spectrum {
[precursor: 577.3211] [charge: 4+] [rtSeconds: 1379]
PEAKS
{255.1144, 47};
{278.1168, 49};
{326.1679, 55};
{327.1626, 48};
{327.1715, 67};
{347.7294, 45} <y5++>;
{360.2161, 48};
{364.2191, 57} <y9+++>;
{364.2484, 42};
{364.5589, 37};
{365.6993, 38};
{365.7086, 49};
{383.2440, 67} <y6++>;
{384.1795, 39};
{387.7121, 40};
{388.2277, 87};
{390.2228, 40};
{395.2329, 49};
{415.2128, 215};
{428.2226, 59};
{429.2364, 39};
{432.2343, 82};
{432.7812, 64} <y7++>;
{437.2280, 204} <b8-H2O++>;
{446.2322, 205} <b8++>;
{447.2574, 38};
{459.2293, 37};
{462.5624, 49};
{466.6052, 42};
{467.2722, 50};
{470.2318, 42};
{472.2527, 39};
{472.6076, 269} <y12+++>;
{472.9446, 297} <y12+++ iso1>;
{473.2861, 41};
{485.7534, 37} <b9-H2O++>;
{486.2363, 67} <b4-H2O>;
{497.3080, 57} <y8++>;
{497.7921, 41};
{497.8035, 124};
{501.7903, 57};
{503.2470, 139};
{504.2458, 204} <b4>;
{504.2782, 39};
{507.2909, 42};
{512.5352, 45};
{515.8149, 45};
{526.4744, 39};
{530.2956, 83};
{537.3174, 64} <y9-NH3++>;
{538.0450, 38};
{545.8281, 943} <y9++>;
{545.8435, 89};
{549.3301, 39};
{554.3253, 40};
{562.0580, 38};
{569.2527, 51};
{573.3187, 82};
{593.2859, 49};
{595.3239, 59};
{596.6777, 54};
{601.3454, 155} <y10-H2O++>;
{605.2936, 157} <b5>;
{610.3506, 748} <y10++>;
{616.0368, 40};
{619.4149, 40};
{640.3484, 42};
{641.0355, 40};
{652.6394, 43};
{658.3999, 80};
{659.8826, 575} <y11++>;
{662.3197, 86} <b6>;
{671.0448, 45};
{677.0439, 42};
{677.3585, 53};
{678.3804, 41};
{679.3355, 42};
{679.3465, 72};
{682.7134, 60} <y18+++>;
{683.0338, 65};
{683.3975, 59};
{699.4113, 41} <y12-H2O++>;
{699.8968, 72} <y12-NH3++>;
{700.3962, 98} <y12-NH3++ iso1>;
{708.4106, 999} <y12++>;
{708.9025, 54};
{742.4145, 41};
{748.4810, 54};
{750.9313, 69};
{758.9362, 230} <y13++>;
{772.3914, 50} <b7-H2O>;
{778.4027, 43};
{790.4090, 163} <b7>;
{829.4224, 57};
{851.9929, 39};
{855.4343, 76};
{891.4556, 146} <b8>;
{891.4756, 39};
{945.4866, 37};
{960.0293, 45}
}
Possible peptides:
1. [Acetyl]-AFKDTGKTPVEPEVAIHRIR (very strong, 99%)
Mods: acetylation on the N-terminus | Error: +0.4 ppm | Share of listed intensity explained: 61% | Bonds covered: 13 of 19 | Source protein: Small ribosomal subunit protein uS10 (Rps20, P60867) | Position in protein: 2-21 | Species: Mus musculus | Neutral mass: 2305.255 Da | Residues the ladder does not order: A1-F2, K3-D4, I16-R20

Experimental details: Species: Mus musculus. Proteolytic digestion was not part of the sample preparation. Spectrometer: timsTOF HT.